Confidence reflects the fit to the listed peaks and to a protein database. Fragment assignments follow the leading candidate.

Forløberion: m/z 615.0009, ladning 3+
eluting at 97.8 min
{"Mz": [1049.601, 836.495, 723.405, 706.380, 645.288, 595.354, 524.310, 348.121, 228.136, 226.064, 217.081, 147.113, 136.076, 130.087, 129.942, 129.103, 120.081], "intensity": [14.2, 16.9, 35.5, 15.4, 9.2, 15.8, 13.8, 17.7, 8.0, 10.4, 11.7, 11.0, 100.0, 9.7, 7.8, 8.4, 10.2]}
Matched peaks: 136.076 = imm Y, 723.405 = y6, 348.121 = b3-H2O, 836.495 = y7, 595.354 = y5, 706.380 = y6-NH3, 1049.601 = y9, 524.310 = y4, 147.113 = y1, 130.087 = y1-NH3, 129.103 = y1-H2O, 228.136 = int. LN
Peptide call: DSYITTLNVLQAYTLK
Probability correct: 90%
Runners-up: -
Error: +1.8 ppm
Share of listed intensity explained: 84%
Backbone bonds with an ion: 6 of 15
Protein: Phosphoenolpyruvate carboxylase (A0A3Q7IBX1)
Location: 897-912
Organism: Solanum lycopersicum
Measured neutral mass: 1841.981 Da
Order taken from the database: D1-L7, N8-V9, Y13-L15

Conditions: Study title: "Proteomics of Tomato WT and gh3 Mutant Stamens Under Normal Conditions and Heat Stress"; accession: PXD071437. The sample material stems from Solanum lycopersicum. Conditions of this sample: strain: Micro-Tom; material: stamens from 10 mm floral buds. Protein digestion was performed with trypsin. The data come from Q Exactive.